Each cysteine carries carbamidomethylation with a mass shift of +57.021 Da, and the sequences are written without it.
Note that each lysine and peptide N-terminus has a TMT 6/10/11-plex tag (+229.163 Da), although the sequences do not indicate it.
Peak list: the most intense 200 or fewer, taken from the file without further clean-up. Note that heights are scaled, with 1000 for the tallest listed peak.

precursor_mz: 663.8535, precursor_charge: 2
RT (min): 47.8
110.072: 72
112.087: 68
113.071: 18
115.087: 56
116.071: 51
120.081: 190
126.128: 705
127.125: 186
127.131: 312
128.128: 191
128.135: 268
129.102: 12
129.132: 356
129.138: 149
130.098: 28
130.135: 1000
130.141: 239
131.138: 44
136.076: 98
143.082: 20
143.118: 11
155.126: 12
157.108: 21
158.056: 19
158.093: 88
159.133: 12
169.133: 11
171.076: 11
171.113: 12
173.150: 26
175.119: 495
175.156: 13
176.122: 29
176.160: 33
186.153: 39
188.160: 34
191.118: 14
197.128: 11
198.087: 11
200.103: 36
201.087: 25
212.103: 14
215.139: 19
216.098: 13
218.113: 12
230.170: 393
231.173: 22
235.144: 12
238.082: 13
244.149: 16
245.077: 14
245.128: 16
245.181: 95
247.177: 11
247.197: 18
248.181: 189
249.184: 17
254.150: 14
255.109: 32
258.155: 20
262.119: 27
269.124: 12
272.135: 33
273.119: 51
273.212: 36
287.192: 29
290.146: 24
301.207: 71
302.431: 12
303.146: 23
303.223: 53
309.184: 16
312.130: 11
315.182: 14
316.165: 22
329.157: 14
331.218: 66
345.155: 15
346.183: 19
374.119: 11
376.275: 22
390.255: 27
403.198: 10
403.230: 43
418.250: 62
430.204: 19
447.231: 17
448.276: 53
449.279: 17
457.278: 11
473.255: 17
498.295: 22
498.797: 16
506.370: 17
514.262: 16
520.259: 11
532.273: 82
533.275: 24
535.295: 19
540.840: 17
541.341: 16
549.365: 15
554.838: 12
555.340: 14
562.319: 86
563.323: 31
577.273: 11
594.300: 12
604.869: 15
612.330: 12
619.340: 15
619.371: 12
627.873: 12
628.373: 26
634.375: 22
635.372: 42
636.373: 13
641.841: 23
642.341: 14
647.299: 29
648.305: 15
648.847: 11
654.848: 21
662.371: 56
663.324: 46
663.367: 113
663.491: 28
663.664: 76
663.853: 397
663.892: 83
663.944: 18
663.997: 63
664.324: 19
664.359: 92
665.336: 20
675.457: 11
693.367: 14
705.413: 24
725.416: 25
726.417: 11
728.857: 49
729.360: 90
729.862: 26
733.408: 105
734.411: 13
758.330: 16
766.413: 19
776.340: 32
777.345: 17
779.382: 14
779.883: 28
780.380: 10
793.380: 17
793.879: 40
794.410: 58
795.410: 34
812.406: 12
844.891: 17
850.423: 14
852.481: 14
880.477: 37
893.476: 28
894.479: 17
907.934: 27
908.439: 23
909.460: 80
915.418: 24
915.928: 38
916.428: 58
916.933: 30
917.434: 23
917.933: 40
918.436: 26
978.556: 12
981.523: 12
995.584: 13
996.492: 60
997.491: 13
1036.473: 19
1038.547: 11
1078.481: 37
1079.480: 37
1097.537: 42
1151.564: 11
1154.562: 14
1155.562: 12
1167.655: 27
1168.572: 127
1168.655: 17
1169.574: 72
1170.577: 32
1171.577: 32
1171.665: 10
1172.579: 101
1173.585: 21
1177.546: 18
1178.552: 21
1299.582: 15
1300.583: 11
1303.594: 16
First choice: TSPFAFTGNR
Match probability: 99%
Close rivals: none
Modifications: only the fixed ones
Molecular formula: C57[13C]4H92N15[15N]O17
Theoretical neutral mass: 1325.6931 Da
Bond coverage: 8 of 9
Neutral mass: 1325.692 Da
Stretches of unproven order: F4-A5
Marked peaks:
130.135  reporter
126.128  reporter
175.119  y1+
663.853  parent++
230.170  whole tag
129.132  reporter
127.131  reporter
128.135  reporter
130.141  reporter
128.128  reporter
120.081  immonium F
127.125  reporter
129.138  reporter
733.408  b5+
158.093  y1-NH3+
909.460  y8+
112.087  immonium R-NH3
331.218  b1+
418.250  b2+
996.492  y9+
303.223  a1+
273.119  internal TGN
131.138  reporter
880.477  b6+
272.135  y2-NH3+
255.109  internal TGN-H2O
176.122  y1+ isotope
390.255  a2+
705.413  a5+
316.165  internal PFA
231.173  whole tag isotope
654.848  parent-H2O++
157.108  y1-H2O+
346.183  y3+
430.204  y4-NH3+
447.231  y4+
852.481  a6+
329.157  y3-NH3+
997.491  y9+ isotope
734.411  b5+ isotope
594.300  y5+
812.406  y7+
981.523  b7+
577.273  y5-NH3+
1038.547  b8+
403.198  internal SPFA
Probable co-eluting peptide: AFNTMVYREDEIDR [z=3] - y2+ 290.146, y3+ 403.230, b2+ 448.276, y4+ 532.273, b3+ 562.319, y5+ 647.299, b4+ 663.367, y6+ 776.340, b5+ 794.410, b6+ 893.476

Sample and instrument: Origin (species): Synechococcus elongatus PCC 7942 = FACHB-805. Sample conditions: strain: PCC 7942; method: TMT labelling, nanoLC-MS/MS Q Exactive HF-X, HCD DDA; mixed conditions: uninduced, 2 h induced, 4 h induced degron system (3 replicates each). Proteins were cut into peptides with trypsin.